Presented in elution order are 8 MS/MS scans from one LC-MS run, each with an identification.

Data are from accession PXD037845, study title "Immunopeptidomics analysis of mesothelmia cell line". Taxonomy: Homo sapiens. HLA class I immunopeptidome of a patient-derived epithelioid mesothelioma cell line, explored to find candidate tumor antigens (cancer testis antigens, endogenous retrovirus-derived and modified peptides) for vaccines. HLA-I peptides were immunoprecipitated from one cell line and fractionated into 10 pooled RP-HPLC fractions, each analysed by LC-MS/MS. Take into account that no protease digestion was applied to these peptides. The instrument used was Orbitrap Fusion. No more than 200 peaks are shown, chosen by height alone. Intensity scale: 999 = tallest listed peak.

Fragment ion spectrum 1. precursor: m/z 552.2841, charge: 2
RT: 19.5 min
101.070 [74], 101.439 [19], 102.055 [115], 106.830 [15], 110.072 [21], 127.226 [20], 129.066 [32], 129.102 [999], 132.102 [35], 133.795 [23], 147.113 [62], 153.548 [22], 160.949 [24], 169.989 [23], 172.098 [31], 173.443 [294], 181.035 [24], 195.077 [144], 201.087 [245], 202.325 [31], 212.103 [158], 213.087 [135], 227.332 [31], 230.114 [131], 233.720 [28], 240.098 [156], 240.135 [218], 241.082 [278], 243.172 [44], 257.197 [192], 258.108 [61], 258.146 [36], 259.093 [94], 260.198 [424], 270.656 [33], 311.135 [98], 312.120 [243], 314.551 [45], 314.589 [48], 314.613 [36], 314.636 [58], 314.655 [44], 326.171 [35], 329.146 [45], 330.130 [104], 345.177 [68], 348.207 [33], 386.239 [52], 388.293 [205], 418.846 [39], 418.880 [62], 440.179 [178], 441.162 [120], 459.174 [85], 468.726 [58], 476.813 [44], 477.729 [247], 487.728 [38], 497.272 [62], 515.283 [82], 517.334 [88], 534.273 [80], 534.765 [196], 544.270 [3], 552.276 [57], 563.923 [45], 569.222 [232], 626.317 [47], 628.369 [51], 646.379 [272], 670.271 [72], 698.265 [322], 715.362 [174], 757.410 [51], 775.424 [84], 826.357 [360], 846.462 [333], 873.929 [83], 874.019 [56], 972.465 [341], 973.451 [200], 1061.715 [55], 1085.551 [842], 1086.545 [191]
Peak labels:
132.102	y1 +I
260.198	y2 +K
388.293	y3 +K
517.334	y4 +E
646.379	y5 +E
775.424	y6 +E
846.462	y7 +A
258.108	b2 +QE
329.146	b3 +A
972.465	b8
243.172	y2-NH3
628.369	y5-H2O
757.410	y6-H2O
240.098	b2-H2O
241.082	b2-NH3
311.135	b3-H2O
312.120	b3-NH3
440.179	b4-H2O
441.162	b4-NH3
569.222	b5-H2O
698.265	b6-H2O
826.357	b7-H2O
477.729	b8-H2O++
101.070	a1
230.114	a2
201.087	internal EA
240.135	internal EK-H2O
257.197	internal KK
258.146	internal EK
259.093	internal EE
330.130	internal EAE
386.239	internal EKK
459.174	internal EAEE
515.283	internal EEKK
102.055	immonium E
Best candidate: QEAEEEKKI (prob. 0.99)
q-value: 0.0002
Neutral mass: 1102.554 Da

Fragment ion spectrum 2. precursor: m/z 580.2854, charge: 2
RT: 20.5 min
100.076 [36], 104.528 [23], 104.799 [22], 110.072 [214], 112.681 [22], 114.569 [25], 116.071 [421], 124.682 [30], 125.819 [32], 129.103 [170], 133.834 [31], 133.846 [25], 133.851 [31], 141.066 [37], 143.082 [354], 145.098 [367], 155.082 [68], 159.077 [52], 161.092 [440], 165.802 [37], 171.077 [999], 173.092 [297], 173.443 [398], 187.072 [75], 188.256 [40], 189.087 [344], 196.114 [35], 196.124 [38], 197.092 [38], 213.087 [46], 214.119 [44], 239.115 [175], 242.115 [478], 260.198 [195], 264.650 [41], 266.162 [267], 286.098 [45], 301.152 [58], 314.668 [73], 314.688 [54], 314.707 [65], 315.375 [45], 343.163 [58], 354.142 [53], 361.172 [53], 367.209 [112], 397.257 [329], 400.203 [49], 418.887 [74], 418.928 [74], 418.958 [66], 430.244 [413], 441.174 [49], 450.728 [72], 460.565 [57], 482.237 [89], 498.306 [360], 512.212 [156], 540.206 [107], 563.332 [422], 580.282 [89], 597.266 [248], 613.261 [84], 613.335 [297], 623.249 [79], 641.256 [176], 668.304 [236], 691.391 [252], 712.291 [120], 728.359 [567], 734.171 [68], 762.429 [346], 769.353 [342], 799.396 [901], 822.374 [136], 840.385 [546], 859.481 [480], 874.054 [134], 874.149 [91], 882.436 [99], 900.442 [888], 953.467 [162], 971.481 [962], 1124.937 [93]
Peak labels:
260.198	y2 +KL
397.257	y3 +H
498.306	y4 +T
613.335	y5 +D
728.359	y6 +D
799.396	y7 +A
400.203	y7++
900.442	y8 +T
450.728	y8++
971.481	y9 +A
189.087	b2 +ST
361.172	b4 +AT
882.436	y8-H2O
953.467	y9-H2O
171.077	b2-H2O
242.115	b3-H2O
343.163	b4-H2O
161.092	a2
580.282	p++
145.098	internal TA-CO
155.082	internal TA-H2O
173.092	internal TA
239.115	internal TH
266.162	internal HK
354.142	internal DTH
367.209	internal THK
482.237	internal DTHK
110.072	immonium H
Best candidate: STATADDTHKL (prob. 0.99)
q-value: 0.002
Neutral mass: 1158.556 Da
Probable second peptide in the scan: GEDPAQPRKY, charge 2, m/z 580.79; its peaks: b2 187.072, y4 563.332, y5 691.391, y6 762.429, y7 859.481

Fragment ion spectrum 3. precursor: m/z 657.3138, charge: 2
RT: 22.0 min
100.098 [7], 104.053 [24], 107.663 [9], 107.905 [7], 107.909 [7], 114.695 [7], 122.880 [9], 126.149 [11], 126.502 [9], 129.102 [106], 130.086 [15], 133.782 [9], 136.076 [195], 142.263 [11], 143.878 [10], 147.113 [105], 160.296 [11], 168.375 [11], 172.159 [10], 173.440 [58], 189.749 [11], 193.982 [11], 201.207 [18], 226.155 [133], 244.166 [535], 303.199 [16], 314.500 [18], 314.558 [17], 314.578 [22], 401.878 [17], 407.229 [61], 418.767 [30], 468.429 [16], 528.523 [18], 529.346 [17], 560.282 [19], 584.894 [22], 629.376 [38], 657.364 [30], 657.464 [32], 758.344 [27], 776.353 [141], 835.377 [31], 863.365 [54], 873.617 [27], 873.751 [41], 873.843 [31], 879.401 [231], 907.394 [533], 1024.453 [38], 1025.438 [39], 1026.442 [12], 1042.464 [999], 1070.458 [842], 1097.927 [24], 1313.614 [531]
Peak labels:
147.113	y1 +K
244.166	y2 +P
407.229	y3 +Y
776.353	b7
907.394	b8 +M
1070.458	b9 +Y
129.102	y1-H2O
130.086	y1-NH3
226.155	y2-H2O
758.344	b7-H2O
879.401	a8
1042.464	a9
1313.614	p
104.053	immonium M
136.076	immonium Y
Best candidate: NTSRESTMYPK (prob. 0.90)
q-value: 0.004
Neutral mass: 1312.613 Da

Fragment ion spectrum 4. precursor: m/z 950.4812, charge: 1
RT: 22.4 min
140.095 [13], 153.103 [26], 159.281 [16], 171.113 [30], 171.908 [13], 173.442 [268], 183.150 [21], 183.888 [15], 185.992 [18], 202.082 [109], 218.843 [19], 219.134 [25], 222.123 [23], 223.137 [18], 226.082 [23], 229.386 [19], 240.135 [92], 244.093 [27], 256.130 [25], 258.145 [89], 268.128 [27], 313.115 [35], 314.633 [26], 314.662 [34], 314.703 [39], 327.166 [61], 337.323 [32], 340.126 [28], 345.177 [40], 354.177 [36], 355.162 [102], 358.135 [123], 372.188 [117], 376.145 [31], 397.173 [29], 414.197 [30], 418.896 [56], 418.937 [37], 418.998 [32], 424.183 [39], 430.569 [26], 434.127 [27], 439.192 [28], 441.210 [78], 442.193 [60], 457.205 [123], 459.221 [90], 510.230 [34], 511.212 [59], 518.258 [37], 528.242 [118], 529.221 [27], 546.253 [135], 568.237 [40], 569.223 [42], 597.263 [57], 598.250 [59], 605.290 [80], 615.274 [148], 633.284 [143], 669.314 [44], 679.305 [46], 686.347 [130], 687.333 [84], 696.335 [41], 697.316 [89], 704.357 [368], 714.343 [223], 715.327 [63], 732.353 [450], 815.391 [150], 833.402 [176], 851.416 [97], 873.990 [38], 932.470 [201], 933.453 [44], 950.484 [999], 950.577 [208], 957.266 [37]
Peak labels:
219.134	y2 +TV
258.145	b2 +KE
372.188	b3 +N
459.221	b4 +S
546.253	b5 +S
633.284	b6 +S
732.353	b7 +V
833.402	b8 +T
441.210	b4-H2O
442.193	b4-NH3
528.242	b5-H2O
529.221	b5-NH3
615.274	b6-H2O
714.343	b7-H2O
715.327	b7-NH3
815.391	b8-H2O
518.258	a5
605.290	a6
704.357	a7
932.470	p-H2O
933.453	p-NH3
950.484	p
202.082	internal NS
226.082	internal EN-H2O
244.093	internal EN
376.145	internal NSSS
Best candidate: KENSSSVTV (prob. 0.99)
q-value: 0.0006
Neutral mass: 949.474 Da

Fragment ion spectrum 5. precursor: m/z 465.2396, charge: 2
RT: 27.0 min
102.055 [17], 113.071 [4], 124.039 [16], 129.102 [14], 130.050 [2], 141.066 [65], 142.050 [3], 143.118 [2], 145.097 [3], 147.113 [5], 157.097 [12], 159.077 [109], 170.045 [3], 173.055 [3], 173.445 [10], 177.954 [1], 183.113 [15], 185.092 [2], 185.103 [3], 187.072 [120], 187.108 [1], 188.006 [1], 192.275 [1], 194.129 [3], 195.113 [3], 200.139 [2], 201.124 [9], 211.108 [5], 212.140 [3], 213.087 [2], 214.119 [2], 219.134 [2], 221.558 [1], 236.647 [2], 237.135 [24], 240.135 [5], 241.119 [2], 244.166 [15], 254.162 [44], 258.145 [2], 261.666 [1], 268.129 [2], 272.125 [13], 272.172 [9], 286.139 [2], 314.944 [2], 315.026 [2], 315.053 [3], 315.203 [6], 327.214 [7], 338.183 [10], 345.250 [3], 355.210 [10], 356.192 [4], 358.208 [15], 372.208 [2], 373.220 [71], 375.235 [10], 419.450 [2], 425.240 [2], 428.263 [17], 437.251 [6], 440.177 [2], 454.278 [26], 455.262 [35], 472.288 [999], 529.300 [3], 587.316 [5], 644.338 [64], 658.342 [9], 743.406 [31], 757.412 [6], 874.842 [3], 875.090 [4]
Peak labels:
219.134	y2 +TV
375.235	y3 +R
472.288	y4 +P
236.647	y4++
587.316	y5 +D
644.338	y6 +G
743.406	y7 +V
372.208	y7++
187.072	b2 +GE
286.139	b3 +V
201.124	y2-H2O
358.208	y3-NH3
454.278	y4-H2O
455.262	y4-NH3
268.129	b3-H2O
440.177	b5-H2O
159.077	a2
258.145	a3
129.102	internal VG-CO
157.097	internal VG
173.055	internal GD
185.092	internal DP-CO
213.087	internal DP
254.162	internal PR
272.125	internal VGD
355.210	internal PRT
102.055	immonium E
Best candidate: GEVGDPRTV (prob. 0.90)
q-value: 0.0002
Neutral mass: 928.465 Da

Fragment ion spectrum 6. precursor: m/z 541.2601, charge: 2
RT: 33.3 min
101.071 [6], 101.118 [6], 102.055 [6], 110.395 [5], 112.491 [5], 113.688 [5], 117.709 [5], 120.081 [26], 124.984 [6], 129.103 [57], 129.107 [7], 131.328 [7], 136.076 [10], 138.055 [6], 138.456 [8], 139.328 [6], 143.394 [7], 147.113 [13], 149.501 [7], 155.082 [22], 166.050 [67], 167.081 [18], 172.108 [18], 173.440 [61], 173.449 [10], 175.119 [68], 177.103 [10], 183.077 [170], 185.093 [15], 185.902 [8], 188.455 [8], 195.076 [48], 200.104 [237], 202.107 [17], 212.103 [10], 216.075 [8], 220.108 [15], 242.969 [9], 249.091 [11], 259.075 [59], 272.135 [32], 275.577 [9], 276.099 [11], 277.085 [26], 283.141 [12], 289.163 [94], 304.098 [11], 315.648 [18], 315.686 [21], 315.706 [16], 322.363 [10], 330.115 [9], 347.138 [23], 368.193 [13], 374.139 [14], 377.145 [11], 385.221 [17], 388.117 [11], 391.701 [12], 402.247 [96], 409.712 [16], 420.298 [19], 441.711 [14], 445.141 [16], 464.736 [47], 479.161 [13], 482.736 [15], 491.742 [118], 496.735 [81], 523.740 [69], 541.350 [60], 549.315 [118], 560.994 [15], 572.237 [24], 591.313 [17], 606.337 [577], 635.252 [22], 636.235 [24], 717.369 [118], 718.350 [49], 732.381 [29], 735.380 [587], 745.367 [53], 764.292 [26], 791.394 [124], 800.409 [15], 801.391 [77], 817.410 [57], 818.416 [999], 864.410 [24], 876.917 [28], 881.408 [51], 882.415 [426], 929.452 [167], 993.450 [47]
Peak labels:
175.119	y1 +R
289.163	y2 +N
402.247	y3 +L
549.315	y4 +F
606.337	y5 +G
735.380	y6 +E
368.193	y6++
882.415	y7 +M[+15.9949]
441.711	y7++
200.104	b2 +AQ
347.138	b3 +M[+15.9949]
272.135	y2-NH3
385.221	y3-NH3
717.369	y6-H2O
718.350	y6-NH3
818.416	y7-CH4SO
864.410	y7-H2O
409.712	y7-CH4SO++
993.450	y8-NH3
496.735	y8-H2O++
183.077	b2-NH3
283.141	b3-CH4SO
330.115	b3-NH3
172.108	a2
249.091	internal M[+15.9949]E-CO
259.075	internal M[+15.9949]E-H2O
277.085	internal M[+15.9949]E
101.071	immonium Q
102.055	immonium E
120.081	immonium F
Best candidate: AQM[+15.9949]EGFLNR (prob. 0.99)
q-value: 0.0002
Neutral mass: 1080.506 Da

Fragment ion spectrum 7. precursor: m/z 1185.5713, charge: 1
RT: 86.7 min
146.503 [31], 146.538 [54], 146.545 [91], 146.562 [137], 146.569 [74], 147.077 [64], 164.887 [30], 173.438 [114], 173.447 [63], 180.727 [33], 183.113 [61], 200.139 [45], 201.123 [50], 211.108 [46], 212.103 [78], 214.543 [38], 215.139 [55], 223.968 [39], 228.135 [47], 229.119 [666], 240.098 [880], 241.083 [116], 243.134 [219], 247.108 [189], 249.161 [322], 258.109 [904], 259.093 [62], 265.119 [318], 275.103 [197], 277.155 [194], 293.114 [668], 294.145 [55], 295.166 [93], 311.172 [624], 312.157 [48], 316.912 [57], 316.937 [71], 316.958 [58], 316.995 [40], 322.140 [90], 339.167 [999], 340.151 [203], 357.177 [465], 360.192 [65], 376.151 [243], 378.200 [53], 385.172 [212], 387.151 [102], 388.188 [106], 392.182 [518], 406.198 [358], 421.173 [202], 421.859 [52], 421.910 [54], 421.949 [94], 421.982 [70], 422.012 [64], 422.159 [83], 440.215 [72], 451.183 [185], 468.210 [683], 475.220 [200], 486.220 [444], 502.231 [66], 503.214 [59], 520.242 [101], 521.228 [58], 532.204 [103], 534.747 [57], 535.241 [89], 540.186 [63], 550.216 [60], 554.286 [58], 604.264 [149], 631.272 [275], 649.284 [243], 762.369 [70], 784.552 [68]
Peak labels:
295.166	y2 +YL
258.109	b2 +EQ
357.177	b3 +V
486.220	b4 +E
649.284	b5 +Y
762.369	b6 +I
277.155	y2-H2O
406.198	y3-H2O
468.210	b4-H2O
631.272	b5-H2O
392.182	internal VEY
520.242	internal QVEY
535.241	internal EYIE
Best candidate: EQVEYIEYL (prob. 0.99)
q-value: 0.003
Neutral mass: 1184.564 Da

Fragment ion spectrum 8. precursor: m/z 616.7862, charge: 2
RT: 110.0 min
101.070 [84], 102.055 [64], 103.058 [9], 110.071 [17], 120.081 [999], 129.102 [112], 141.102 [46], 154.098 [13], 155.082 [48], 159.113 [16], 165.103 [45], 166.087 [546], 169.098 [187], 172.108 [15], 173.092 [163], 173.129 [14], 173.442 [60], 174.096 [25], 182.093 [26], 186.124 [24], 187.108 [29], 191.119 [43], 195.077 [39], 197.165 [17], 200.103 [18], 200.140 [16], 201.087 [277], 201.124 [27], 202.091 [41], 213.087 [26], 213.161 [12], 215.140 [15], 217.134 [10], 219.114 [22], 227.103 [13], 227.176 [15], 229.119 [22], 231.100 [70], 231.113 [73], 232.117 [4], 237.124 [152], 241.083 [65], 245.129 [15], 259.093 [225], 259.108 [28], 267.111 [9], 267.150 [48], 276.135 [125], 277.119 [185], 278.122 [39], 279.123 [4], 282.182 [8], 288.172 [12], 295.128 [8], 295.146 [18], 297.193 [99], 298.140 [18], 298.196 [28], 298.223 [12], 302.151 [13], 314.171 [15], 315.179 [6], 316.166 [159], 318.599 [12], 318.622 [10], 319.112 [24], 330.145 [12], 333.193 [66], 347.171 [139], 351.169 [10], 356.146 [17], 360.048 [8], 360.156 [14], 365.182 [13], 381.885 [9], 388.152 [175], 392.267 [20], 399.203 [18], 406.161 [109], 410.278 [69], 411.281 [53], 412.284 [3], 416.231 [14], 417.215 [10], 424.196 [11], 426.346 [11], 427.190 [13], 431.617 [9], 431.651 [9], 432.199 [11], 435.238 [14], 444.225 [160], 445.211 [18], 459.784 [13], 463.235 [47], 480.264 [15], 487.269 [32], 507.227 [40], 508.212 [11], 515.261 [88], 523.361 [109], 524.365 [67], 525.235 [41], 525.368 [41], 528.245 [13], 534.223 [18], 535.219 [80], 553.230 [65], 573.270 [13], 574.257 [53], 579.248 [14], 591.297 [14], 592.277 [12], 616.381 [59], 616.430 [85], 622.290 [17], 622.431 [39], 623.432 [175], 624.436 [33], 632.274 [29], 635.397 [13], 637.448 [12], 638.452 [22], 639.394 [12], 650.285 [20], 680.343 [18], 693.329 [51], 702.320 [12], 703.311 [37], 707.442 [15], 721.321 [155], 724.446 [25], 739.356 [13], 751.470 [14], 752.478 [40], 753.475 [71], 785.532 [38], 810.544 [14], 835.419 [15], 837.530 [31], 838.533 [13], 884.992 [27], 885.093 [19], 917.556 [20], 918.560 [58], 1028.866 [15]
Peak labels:
166.087	y1 +F
237.124	y2 +A
365.182	y3 +Q
680.343	y6 +PAF
259.093	b2 +EE
406.161	b3 +F
553.230	b4 +F
650.285	b5 +P
721.321	b6 +A
219.114	y2-H2O
347.171	y3-H2O
241.083	b2-H2O
388.152	b3-H2O
535.219	b4-H2O
632.274	b5-H2O
703.311	b6-H2O
102.055	a1
231.100	a2
525.235	a4
622.290	a5
693.329	a6
141.102	internal PA-CO
169.098	internal PA
172.108	internal QA-CO
200.103	internal QA
217.134	internal FP-CO
245.129	internal FP
259.108	internal EF-H2O
267.150	internal FF-CO
276.135	internal FQ
277.119	internal EF
295.146	internal FF
316.166	internal FPA
444.225	internal PAFQ
463.235	internal FFPA
515.261	internal PAFQA
101.070	immonium Q
120.081	immonium F
103.058	a1 M+1
278.122	internal EF M+1
279.123	internal EF M+2
Best candidate: EEFFPAFQAF (prob. 0.99)
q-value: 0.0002
Neutral mass: 1231.558 Da